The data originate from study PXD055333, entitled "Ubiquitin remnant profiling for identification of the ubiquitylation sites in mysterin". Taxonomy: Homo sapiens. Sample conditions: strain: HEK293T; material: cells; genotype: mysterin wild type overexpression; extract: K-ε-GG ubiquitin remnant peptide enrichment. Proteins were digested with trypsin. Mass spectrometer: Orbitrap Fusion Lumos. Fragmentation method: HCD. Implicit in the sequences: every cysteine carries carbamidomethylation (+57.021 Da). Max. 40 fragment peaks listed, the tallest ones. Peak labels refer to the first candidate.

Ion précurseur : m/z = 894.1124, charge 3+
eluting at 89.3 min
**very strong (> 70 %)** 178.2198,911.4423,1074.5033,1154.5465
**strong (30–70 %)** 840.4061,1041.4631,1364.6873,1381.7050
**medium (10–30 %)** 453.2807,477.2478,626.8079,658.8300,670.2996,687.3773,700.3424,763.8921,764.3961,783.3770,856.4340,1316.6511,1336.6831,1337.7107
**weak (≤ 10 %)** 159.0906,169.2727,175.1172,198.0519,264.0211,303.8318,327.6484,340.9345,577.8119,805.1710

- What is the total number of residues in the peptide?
  Length: 21 residues.

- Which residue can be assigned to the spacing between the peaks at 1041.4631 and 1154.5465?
  The peaks are 113.0834 apart, matching leucine or isoleucine (L/I) with residue mass 113.0841.

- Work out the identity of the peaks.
    175.1172 y_1 +R
  670.2996 y_5
  783.3770 y_6 +L
  840.4061 y_7 +G
  911.4423 y_8 +A
  1074.5033 y_9 +Y
  1316.6511 y_10 +K(+114.04)
  658.8300 y_10++
  763.8921 y_12++ +PI
  700.3424 b_5
  1041.4631 b_8 +PED
  1154.5465 b_9 +L
  1364.6873 b_11 +PI
  1336.6831 a_11
  453.2807 internal PIK(+114.04)
  477.2478 internal K(+114.04)YA
  159.0906 Imm-W
  764.3961 y_12++ isotope

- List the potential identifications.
  DEWLRPEDLPIK(+114.04)YAGLSTCFR
Probability correct: 99%
Other possibilities: -

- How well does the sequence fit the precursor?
  Theoretical m/z 894.1111; mass error +1.4 ppm.

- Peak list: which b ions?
  b5, b8, b9 and b11.

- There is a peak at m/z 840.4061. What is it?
  The ion y_7 gives the peak at m/z 840.4061; it corresponds to the last 7 residues (GLSTCFR), charge 1+.